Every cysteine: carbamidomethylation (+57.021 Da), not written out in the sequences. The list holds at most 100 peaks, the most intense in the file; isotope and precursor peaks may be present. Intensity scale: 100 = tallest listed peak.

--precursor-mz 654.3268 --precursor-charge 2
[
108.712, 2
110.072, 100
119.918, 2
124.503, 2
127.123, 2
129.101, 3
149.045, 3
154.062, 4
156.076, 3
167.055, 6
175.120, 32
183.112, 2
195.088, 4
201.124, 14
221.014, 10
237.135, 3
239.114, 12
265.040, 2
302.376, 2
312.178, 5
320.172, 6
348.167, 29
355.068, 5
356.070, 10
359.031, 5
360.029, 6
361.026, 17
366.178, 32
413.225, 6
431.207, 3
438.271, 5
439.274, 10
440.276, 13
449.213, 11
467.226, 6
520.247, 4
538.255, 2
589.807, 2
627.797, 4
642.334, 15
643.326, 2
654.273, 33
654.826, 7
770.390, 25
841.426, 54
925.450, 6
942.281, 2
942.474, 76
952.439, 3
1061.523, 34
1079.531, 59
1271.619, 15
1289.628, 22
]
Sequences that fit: {"EVHTAQTQTHR": "99%"}
Mods: none; Formula: C53H86N20O19; Precursor mass error: +0.9 ppm; Explained intensity: 71%; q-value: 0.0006; Observed mass: 1306.639 Da; Termini: one end was not made by the enzyme; Stretches of unproven order: T7-Q8
Annotation:
| m/z | ion |
|---|---|
| 175.120 | y1+ |
| 312.178 | y2+ |
| 413.225 | y3+ |
| 642.334 | y5+ |
| 770.390 | y6+ |
| 841.426 | y7+ |
| 942.474 | y8+ |
| 1079.531 | y9+ |
| 589.807 | y10++ |
| 366.178 | b3+ |
| 467.226 | b4+ |
| 538.255 | b5+ |
| 925.450 | y8-NH3+ |
| 1061.523 | y9-H2O+ |
| 348.167 | b3-H2O+ |
| 449.213 | b4-H2O+ |
| 520.247 | b5-H2O+ |
| 201.124 | a2+ |
| 237.135 | internal-VH |
| 239.114 | internal-HT |
| 110.072 | imm H |

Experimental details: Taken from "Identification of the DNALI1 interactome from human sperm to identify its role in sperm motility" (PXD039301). The sample material stems from Homo sapiens. Experimental condition: material: sperm; treatment: IgG control immunoprecipitation; extract: immunoprecipitate, in-gel digest. Proteins were proteolysed with trypsin. These spectra were measured on Orbitrap Fusion. These are deconvoluted peaks, so an ion of higher charge, the precursor included, can appear at its 1+ m/z.